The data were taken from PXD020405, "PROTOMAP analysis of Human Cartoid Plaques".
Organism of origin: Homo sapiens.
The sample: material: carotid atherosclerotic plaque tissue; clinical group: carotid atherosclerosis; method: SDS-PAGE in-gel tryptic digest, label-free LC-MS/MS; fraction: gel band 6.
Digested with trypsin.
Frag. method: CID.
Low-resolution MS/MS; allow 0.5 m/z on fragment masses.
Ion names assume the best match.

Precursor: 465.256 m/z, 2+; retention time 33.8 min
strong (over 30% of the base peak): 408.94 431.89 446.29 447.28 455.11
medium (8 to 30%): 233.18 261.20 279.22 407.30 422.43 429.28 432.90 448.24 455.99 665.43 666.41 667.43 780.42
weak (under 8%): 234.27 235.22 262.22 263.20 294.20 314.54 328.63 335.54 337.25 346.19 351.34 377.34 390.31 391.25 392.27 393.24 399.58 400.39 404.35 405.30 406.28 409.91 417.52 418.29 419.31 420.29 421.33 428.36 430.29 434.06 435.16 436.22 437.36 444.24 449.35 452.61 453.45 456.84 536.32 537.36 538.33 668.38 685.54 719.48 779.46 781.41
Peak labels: [(408.94, "y7++"), (393.24, "b4-NH3+")]
Candidate: LAPKEESR
ID confidence: fairly confident, 90%
Alternatives: none
PTMs: none
Elemental formula: C39H68N12O14
Monoisotopic mass: 928.4978 Da
Backbone bonds with an ion: 1 of 7
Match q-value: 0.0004
Source protein: Protein unc-79 homolog (UNC79, Q9P2D8)
Precursor neutral mass: 928.497 Da
Order not shown by the fragments: A2-R8